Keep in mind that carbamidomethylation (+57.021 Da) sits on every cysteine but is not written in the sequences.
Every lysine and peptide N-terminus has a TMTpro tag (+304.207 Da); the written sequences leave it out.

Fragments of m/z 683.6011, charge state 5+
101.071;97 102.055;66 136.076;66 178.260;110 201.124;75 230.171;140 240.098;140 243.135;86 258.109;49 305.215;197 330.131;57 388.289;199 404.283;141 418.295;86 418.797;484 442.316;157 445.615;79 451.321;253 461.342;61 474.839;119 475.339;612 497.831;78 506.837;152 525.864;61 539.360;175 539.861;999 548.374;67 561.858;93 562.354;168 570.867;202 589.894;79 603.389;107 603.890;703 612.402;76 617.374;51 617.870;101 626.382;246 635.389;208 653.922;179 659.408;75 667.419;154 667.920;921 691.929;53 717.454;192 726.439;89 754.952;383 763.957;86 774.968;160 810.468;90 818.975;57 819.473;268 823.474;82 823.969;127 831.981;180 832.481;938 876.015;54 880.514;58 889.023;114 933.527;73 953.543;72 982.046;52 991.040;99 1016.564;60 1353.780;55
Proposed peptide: VKLEQQVDDLEGS[-18.0106]LEQEKK (80%)
Fragment ions: 451.321 -> y1, 442.316 -> y2++, 506.837 -> y3++, 570.867 -> y4++, 635.389 -> y5++, 691.929 -> y6++, 726.439 -> y7++, 754.952 -> y8++, 819.473 -> y9++, 876.015 -> y10++, 933.527 -> y11++, 991.040 -> y12++, 404.283 -> b1, 418.797 -> b2++, 475.339 -> b3++, 539.861 -> b4++, 603.890 -> b5++, 667.920 -> b6++, 717.454 -> b7++, 774.968 -> b8++, 832.481 -> b9++, 889.023 -> b10++, 953.543 -> b11++, 982.046 -> b12++, 1016.564 -> b13++, 497.831 -> y3-H2O++, 561.858 -> y4-H2O++, 562.354 -> y4-NH3++, 626.382 -> y5-H2O++, 810.468 -> y9-H2O++, 659.408 -> b6-NH3++, 823.474 -> b9-H2O++, 823.969 -> b9-NH3++, 880.514 -> b10-NH3++, 240.098 -> int EQ-H2O, 243.135 -> int LE, 258.109 -> int EQ, 330.131 -> int VDD, 101.071 -> imm(Q), 102.055 -> imm(E), 305.215 -> intact tag

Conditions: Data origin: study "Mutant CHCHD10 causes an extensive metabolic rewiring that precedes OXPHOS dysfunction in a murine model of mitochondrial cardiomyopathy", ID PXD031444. This one is from Mus musculus. The sample: material: heart. The proteins were cleaved with trypsin. Instrument: Orbitrap Fusion Lumos (fragmentation by HCD).